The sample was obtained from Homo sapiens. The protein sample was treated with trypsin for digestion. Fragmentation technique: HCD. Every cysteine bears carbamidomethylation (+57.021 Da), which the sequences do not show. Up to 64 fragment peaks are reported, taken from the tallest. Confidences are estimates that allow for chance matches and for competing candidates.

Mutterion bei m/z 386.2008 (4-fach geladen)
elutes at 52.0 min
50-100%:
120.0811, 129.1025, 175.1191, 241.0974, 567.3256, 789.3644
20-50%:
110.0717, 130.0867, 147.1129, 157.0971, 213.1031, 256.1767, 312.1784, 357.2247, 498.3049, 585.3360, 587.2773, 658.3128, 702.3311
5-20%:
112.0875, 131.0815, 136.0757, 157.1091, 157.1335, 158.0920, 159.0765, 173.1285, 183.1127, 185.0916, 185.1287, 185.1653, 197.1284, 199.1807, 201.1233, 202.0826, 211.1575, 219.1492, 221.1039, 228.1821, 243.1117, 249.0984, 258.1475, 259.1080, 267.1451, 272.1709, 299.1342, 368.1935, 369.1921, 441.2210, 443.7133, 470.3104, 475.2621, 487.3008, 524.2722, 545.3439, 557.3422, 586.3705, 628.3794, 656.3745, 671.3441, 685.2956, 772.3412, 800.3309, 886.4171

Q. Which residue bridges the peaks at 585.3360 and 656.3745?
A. Gap 71.0385: alanine (A), residue mass 71.0371.

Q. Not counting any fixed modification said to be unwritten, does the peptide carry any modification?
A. No modifications to list.

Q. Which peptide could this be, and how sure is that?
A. RVEISAPSNFEHR (99%)

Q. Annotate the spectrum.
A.
y1	175.1191
y2	312.1784
y3	441.2210
y5	702.3311
y6	789.3644
y7	886.4171
y7++	443.7133
b2	256.1767
b4	498.3049
b5	585.3360
b6	656.3745
y1-H2O	157.1091
y1-NH3	158.0920
y6-NH3	772.3412
b2-NH3++	120.0811
b3-NH3	368.1935
b5-H2O	567.3256
a2	228.1821
a3	357.2247
a4	470.3104
a5	557.3422
a6	628.3794
int. SA-CO	131.0815
int. PS-CO	157.0971
int. SA	159.0765
int. IS-CO	173.1285
int. IS-H2O	183.1127
int. PS	185.0916
int. IS	201.1233
int. SN	202.0826
int. PSN	299.1342
immonium H	110.0717
immonium R-NH3	112.0875

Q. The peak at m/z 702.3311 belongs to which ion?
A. Peak m/z 702.3311 -> y5: the last 5 residues (NFEHR), charge 1+.

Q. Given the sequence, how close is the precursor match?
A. -0.4 ppm, based on a calculated m/z of 386.2009.

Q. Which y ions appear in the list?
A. y1, y2, y3, y5, y6 and y7.